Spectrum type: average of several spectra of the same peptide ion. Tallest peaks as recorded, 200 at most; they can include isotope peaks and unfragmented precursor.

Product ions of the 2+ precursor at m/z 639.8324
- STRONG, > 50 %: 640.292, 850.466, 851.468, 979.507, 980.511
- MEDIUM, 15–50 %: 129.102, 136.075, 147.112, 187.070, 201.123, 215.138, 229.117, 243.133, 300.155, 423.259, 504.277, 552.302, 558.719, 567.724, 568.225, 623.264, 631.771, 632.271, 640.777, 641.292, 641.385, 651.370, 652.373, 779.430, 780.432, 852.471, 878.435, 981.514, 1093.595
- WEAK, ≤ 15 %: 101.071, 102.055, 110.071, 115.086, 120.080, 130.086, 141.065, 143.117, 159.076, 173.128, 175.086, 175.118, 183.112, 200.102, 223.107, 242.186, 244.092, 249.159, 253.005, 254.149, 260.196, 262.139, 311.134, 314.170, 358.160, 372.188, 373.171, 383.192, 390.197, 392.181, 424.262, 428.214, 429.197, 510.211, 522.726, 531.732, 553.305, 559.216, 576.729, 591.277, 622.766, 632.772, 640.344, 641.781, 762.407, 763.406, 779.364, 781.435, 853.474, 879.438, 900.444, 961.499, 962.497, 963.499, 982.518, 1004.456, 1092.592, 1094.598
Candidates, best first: {"ADLEAQVEYLK": "99%"}
Modified residues: none
Molecular formula: C57H91N13O20
Monoisotopic mass: 1277.6503 Da
Bonds covered: 9 of 10
Matched peaks:
101.071 Imm-Q
102.055 Imm-E
129.102 y1-H2O
130.086 y1-NH3
136.075 Imm-Y
147.112 y1
159.076 a2
187.070 b2
242.186 y2-H2O
260.196 y2
300.155 b3
314.170 int. LEA
358.160 int. DLE
392.181 int. VEY
423.259 y3
424.262 y3 iso1
428.214 int. EAQV
429.197 b4
552.302 y4
553.305 y4 iso1
651.370 y5
652.373 y5 iso1
762.407 y6-NH3
763.406 y6-NH3 iso1
779.430 y6
780.432 y6 iso1
781.435 y6 iso2
850.466 y7
851.468 y7 iso1
852.471 y7 iso2
853.474 y7 iso3
961.499 y8-H2O
979.507 y8
980.511 y8 iso1
981.514 y8 iso2
982.518 y8 iso3
1092.592 y9

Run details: Sample source (organism): Homo sapiens. Frag. method: HCD.